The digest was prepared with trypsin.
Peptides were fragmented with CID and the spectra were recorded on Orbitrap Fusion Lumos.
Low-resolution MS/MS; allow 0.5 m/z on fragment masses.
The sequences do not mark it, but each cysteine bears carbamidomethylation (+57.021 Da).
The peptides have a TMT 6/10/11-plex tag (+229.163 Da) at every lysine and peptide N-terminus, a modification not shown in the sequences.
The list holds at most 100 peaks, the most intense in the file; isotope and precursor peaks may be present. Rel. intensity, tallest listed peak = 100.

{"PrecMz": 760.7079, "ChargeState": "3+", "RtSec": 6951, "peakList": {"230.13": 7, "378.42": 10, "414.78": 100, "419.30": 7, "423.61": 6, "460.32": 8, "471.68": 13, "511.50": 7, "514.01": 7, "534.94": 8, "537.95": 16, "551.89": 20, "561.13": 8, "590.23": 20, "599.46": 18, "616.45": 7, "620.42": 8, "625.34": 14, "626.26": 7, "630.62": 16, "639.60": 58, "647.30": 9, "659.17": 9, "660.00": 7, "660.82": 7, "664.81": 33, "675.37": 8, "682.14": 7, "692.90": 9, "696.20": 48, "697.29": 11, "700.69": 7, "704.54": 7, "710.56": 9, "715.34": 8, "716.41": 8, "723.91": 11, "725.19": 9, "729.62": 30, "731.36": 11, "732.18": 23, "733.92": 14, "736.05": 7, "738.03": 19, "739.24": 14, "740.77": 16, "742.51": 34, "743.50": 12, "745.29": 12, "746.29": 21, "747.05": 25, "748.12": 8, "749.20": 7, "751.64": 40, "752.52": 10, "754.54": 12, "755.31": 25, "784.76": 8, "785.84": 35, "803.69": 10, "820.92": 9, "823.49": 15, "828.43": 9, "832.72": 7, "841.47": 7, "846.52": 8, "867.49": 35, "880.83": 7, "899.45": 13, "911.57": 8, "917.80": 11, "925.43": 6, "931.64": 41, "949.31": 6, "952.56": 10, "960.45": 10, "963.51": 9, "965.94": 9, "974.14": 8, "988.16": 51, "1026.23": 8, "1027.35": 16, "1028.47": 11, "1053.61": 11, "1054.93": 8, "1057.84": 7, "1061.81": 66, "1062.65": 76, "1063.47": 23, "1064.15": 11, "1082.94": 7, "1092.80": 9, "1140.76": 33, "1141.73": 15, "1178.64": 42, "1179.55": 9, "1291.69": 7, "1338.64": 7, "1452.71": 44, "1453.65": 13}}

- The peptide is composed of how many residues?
  16 amino acid residues.

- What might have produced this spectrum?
  * MVRPDNCPEELYQLMR [0.99]

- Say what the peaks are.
  414.78: b5++ | 419.30: y3 | 460.32: b2 | 471.68: b6++ | 551.89: b7++ | 590.23: y9++ | 616.45: b3 | 660.82: y10-H2O++ | 664.81: b9++ | 710.56: y5 | 729.62: b10++ | 784.76: y12++ | 785.84: b11++ | 823.49: y6 | 828.43: b5 | 867.49: b12++ | 925.43: b6-NH3 | 931.64: b13++ | 952.56: y7 | 960.45: y15++ | 988.16: b14++ | 1053.61: b15++ | 1178.64: y9 | 1179.55: y9 M+1 | 1338.64: y10 | 1452.71: y11 | 1453.65: y11 M+1

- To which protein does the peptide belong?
  Tyrosine-protein kinase Lck (LCK, P06239), residues 459 to 474.

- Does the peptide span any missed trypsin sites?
  None.

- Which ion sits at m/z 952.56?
  The signal at m/z 952.56 is annotated y7: the last 7 residues (ELYQLMR), charge 1+.